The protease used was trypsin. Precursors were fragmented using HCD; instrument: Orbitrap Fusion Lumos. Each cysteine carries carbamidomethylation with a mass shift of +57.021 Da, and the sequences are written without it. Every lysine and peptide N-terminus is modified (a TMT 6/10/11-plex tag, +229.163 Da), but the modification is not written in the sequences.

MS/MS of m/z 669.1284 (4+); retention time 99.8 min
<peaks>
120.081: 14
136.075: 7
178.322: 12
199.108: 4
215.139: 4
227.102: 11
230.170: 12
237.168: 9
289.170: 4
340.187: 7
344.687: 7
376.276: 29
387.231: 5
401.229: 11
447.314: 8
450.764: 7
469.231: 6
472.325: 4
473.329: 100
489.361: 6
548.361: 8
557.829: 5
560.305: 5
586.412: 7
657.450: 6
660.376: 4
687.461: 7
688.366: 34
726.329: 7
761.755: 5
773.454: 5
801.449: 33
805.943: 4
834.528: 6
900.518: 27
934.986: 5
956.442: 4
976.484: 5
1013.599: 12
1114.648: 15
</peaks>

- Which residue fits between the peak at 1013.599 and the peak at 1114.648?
  A residue mass of 101.048, that of threonine (T), matches the observed gap of 101.049.

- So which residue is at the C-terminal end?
  K, that is, lysine.

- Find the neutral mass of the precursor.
  The calculation (m/z − 1.00728) × 4 returns 2672.484 Da.

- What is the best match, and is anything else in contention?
  LGCQIVLTPELEGAEFTLPK [0.99]

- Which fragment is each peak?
  - 473.329: y2
- 688.366: b4
- 801.449: b5
- 376.276: y1
- 900.518: b6
- 1114.648: b8
- 120.081: imm(F)
- 1013.599: b7
- 230.170: cleaved tag
- 227.102: int PE
- 237.168: y2++
- 687.461: y4
- 586.412: y3
- 340.187: int PEL
- 469.231: int PELE
- 834.528: y5
- 560.305: b3
- 773.454: a5
- 215.139: int LT
- 199.108: int TP